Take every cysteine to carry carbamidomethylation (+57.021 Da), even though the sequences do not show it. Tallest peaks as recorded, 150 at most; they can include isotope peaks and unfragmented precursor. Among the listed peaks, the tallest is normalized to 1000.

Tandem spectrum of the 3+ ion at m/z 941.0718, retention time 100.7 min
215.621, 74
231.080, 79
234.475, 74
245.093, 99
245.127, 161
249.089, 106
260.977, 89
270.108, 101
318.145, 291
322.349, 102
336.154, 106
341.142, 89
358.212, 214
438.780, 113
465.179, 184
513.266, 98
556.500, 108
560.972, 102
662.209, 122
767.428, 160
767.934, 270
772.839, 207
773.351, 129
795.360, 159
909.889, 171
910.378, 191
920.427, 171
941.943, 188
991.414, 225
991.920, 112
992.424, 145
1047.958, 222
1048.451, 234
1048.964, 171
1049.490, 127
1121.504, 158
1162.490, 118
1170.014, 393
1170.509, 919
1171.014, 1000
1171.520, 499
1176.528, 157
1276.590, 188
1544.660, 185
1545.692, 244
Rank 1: FSTM(ox)PFLYCNPGDVCYYASRNDK, probability 90%
Mods: oxidation on M4
Share of listed intensity explained: 61%
Protein's organism: Mus musculus
Measured neutral mass: 2820.194 Da
Residues whose order the peaks leave open: F1-T3, C9-N10, P11-V14, C15-K23
Interpreted peaks: 270.108 is int PGD, 318.145 is b3-H2O, 336.154 is b3, 358.212 is int PFL, 465.179 is b4-H2O, 772.839 is y13++, 909.889 is y15++, 991.414 is y16++, 991.920 is y16++ M+1, 992.424 is y16++ M+2, 1047.958 is y17++, 1048.451 is y17++ M+1, 1121.504 is y18++, 1170.014 is y19++, 1170.509 is y19++ M+1, 1171.014 is y19++ M+2, 1171.520 is y19++ M+3, 1176.528 is y9, 1544.660 is y13

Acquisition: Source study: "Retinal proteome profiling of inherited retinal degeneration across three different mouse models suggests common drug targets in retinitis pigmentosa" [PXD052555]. Taxon: Mus musculus. Peptides were generated by digestion with trypsin. The instrument in this experiment was Q Exactive; ions were fragmented by HCD.